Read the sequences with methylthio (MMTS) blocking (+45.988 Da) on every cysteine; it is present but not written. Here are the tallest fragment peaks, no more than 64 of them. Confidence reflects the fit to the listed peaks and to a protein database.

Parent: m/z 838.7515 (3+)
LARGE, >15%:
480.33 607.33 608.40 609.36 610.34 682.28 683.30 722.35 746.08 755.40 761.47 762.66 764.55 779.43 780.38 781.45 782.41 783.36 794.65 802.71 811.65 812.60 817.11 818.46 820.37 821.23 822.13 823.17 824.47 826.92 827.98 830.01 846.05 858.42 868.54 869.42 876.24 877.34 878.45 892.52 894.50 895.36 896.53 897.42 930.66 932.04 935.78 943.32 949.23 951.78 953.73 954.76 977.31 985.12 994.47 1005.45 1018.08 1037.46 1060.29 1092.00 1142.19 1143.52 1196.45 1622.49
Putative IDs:
1. LPPDALPGDLAGQDCILGLEFTGR [90%]
Mods: only the fixed ones
Elemental formula: C110H176N28O35S2
Calculated mass: 2513.2294 Da
Explained intensity: 42%
Bond coverage: 11 of 23
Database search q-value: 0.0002
Neutral mass: 2513.233 Da
Stretches of unproven order: L1-L6, P7-G8, L10-C15, G23-R24
Assigned peaks: 480.33 is y4 | 607.33 is b6 | 608.40 is b6 13C | 609.36 is y5 | 610.34 is y5 13C | 722.35 is y6 | 755.40 is b15^2+ | 761.47 is b8 | 779.43 is y7 | 780.38 is y7 13C | 820.37 is y15^2+ | 858.42 is b9-H2O | 868.54 is b17^2+ | 892.52 is y8 | 897.42 is b18^2+ | 953.73 is b19^2+ | 954.76 is y18^2+ | 1018.08 is b20^2+ | 1092.00 is b21^2+ | 1142.19 is b22^2+

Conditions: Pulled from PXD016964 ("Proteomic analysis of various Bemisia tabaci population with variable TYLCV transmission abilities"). Source species: Bemisia tabaci. Conditions of this sample: material: whole adult insects; medium: cotton seedlings. Peptides were produced with trypsin as the protease. Instrument used: LTQ Orbitrap Velos. Fragment m/z values are accurate only to about 0.5.